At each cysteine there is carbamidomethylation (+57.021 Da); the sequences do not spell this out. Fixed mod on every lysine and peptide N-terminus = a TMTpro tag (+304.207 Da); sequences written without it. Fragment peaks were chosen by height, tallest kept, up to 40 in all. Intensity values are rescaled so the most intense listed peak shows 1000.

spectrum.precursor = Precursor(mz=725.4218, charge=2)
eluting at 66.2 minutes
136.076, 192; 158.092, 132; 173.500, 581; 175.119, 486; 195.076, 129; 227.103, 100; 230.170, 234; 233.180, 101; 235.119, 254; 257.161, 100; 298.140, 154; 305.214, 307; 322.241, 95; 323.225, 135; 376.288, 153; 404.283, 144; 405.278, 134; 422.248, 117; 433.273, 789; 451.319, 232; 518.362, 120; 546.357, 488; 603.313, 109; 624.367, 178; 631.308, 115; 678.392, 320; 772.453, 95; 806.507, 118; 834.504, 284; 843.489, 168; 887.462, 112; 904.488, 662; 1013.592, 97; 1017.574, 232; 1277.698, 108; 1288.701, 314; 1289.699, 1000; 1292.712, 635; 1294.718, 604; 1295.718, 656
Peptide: QIPEALGYVR
P(correct): 99%
PTMs: only the fixed ones
Calculated monoisotopic mass: 1448.8312 Da
Precursor mass error: -1.5 ppm
Explained intensity: 43%
From protein: Tetratricopeptide repeat protein 7B (Ttc7b, A0A8I6A7F1)
Position in protein: 530-539
Taxon: Rattus norvegicus
Observed mass: 1448.829 Da
Residues the ladder does not order: P3-E4, L6-G7, Y8-V9
Assigned peaks:
- 136.076: immonium Y
- 158.092: y1-NH3
- 175.119: y1
- 257.161: y2-NH3
- 298.140: internal-PEA
- 305.214: cleaved tag
- 405.278: a1
- 433.273: b1
- 518.362: a2
- 546.357: b2
- 631.308: internal-PEALGY
- 678.392: y6
- 772.453: b4
- 843.489: b5
- 887.462: y8-NH3
- 904.488: y8
- 1013.592: b7
- 1017.574: y9

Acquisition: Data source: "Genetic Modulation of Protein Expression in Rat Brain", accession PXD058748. organism=Rattus norvegicus. The protein sample was treated with trypsin for digestion. Acquisition: HCD on Orbitrap Fusion.